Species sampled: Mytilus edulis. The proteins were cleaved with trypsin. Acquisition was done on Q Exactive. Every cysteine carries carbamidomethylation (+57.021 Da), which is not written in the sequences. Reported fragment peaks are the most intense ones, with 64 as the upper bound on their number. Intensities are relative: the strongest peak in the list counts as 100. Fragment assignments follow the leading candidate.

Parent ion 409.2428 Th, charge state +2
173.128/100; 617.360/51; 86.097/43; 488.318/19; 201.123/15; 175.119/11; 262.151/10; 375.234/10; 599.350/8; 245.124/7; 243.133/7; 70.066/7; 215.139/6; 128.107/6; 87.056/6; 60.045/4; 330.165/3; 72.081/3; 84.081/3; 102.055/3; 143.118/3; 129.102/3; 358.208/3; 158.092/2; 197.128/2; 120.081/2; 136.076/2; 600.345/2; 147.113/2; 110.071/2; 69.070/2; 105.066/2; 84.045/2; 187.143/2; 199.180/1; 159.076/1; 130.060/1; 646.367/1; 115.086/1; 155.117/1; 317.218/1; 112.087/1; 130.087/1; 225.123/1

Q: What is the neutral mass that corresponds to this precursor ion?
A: Taking the proton mass 1.00728 off the m/z and then multiplying by 2 gives 816.471 Da.

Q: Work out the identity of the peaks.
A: {"175.119": "y1 +R", "262.151": "y2 +S", "375.234": "y3 +I", "488.318": "y4 +L", "617.360": "y5 +E", "201.123": "b2 +SI", "330.165": "b3 +E", "158.092": "y1-NH3", "245.124": "y2-NH3", "358.208": "y3-NH3", "599.350": "y5-H2O", "60.045": "a1", "173.128": "a2", "215.139": "internal-IE-CO", "225.123": "internal-IE-H2O", "243.133": "internal-IE", "84.045": "immonium E-H2O", "86.097": "immonium L/I", "102.055": "immonium E", "112.087": "immonium R-NH3"}

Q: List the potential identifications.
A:
  SIELISR (prob. 0.98)

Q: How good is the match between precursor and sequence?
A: Error in ppm: +0.6 (calculated m/z 409.2425).

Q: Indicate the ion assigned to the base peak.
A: It is a2 at m/z 173.128: the first 2 residues (SI), charge 1+, minus CO.